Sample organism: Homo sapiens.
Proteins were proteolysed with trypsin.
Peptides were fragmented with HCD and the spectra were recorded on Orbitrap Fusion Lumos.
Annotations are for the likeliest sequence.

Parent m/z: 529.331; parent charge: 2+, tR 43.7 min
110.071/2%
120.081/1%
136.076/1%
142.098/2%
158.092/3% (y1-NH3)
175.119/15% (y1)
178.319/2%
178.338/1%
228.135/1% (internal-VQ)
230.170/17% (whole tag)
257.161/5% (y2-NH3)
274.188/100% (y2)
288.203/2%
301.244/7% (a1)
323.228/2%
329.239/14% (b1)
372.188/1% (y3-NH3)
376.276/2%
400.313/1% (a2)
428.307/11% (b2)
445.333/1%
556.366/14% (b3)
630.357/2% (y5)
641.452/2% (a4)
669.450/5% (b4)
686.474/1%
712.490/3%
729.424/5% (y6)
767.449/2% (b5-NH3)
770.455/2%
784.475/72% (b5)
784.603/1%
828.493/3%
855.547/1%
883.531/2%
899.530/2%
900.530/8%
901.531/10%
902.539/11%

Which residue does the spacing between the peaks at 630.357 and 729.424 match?
Gap of 99.067 observed, consistent with residue mass 99.068 for valine (V).

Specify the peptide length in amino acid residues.
The peptide has 7 residues.

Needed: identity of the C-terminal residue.
R, arginine.

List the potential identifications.
(tmt)-VVQLDVR
Reliability: 0.99
Lower-ranked matches: nothing close

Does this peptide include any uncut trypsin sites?
None.

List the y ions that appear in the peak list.
y1, y2, y5 and y6.

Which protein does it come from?
Apoptosis-inducing factor 1, mitochondrial (AIFM1, O95831), residues 233 to 239.

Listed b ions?
b1, b2, b3, b4 and b5.